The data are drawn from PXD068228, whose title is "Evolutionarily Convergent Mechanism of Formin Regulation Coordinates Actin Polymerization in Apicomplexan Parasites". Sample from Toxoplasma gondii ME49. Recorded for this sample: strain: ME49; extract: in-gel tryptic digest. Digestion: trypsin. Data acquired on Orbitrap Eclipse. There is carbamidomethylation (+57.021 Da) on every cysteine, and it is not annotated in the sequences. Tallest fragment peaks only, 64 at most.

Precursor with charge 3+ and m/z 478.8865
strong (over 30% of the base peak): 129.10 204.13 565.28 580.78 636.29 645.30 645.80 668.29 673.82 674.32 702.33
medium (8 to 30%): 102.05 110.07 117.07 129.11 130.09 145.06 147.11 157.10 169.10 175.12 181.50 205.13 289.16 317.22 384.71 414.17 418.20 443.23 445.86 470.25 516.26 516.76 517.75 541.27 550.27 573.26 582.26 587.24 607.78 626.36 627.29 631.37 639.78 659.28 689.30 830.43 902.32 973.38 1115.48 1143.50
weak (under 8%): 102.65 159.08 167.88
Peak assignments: y1 +R at 175.12, y2 +N at 289.16, y3 +E at 418.20, y4 +F at 565.28, y5 +H at 702.33, y6 +K at 830.43, y8 2+ +GM[Oxidation] at 517.75, y10 2+ +DE at 639.78, y11 2+ +G at 668.29, y11 3+ at 445.86, b2 +VG at 157.10, y9-H2O 2+ at 573.26, y10-CH4SO 2+ at 607.78, y11-CH4SO 2+ at 636.29, a2 at 129.10, imm(E) at 102.05, imm(H) at 110.07
Ranking:
1. VGDEGM[Oxidation]KHFENR (confidence 0.99)
Monoisotopic mass: 1433.6358 Da
Error: +1.3 ppm
Explained intensity: 42%
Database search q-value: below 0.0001